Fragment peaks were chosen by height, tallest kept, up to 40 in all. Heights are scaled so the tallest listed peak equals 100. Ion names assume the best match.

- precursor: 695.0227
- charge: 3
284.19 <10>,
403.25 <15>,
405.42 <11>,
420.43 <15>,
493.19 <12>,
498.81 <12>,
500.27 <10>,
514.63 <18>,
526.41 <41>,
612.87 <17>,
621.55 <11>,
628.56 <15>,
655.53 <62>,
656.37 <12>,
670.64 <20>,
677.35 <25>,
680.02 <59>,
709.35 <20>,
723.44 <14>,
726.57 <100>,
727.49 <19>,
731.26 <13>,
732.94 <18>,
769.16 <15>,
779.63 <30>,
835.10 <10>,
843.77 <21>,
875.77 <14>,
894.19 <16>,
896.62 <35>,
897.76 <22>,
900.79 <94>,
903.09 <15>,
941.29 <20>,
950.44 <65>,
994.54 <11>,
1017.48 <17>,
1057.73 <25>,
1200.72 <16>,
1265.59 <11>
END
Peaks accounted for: y2 +VR[+10.0083] 284.19, y4 +EL 526.41, y5 +E 655.53, y6 +A 726.57, y7++ +L 420.43, y8 +G 896.62, y9++ +M 514.63, y11++ +YY 677.35, b13++ 779.63, b15++ +EL 900.79, b16++ +V 950.44, y12-H2O++ 732.94, b11-H2O++ 670.64, b14-H2O++ 835.10, b16-H2O++ 941.29, y5 M+1 656.37, y6 M+1 727.49, y8 M+1 897.76
Peptide call: TK[+8.0142]YSLEYYMGLAEELVR[+10.0083]
Posterior probability: 99%
Chemical formula: C82[13C]12H145N15[15N]6O29S; Monoisotopic mass: 2082.0462 Da; Precursor mass error: +0.0 ppm; Neutral mass: 2082.046 Da; Residues whose order the peaks leave open: T1-E6, E14-L15

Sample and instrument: Organism(s): Mus musculus. Triple SILAC C2 myotubes with electrical pulse stimulation for 4 h, 50 µM biotin for 24 h, lysates mixed 1:1:1, streptavidin bead capture, on-bead trypsin digestion, nano-RPLC C18 on LTQ Orbitrap Elite with CID. Experimental condition: strain: C2; material: myotubes; treatment: electrical pulse stimulation 4 h; time: differentiation day 4; extract: streptavidin pull-down of biotinylated proteins; mixed conditions: BirA* control, BirA*-FLNc d18-21 with biotin, BirA*-FLNc d18-21 without biotin. The protein sample was treated with trypsin for digestion. The data come from LTQ Orbitrap Elite. Low-resolution MS/MS; allow 0.5 m/z on fragment masses.